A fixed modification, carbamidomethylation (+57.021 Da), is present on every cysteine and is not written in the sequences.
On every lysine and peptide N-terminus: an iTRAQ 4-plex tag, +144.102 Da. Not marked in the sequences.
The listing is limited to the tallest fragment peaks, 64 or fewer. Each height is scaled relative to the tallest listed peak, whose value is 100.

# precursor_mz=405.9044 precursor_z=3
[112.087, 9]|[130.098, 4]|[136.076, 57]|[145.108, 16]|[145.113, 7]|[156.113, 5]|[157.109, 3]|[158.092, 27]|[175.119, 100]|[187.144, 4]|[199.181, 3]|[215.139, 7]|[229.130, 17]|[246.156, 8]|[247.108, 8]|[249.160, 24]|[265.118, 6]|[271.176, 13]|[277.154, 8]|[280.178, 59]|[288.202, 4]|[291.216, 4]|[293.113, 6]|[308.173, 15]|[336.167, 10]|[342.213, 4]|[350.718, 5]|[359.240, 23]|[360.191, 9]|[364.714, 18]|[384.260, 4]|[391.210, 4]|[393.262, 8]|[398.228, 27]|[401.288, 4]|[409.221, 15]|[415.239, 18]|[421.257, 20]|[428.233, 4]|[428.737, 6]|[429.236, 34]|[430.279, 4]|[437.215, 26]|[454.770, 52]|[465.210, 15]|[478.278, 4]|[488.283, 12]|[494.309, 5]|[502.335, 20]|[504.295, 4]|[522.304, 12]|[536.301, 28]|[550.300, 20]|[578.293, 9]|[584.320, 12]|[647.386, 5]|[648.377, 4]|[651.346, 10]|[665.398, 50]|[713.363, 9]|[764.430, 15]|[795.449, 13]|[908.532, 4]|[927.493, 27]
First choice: YLNNLYK - 0.30; anything else - 0.70
Neutral mass: 1214.691 Da
Labelled peaks:
280.178  a1
136.076  imm(Y)
454.770  y6^2
398.228  y5^2
421.257  b2
145.108  whole tag
308.173  b1
795.449  y5
393.262  a2
908.532  y6
291.216  y1

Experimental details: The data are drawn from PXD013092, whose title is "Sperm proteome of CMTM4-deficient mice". Sample: Mus musculus. The sample: material: sperm; itraq mix: Cmtm4 knockout and wild type. Cleavage enzyme: trypsin. The experiment used Q Exactive as its mass spectrometer.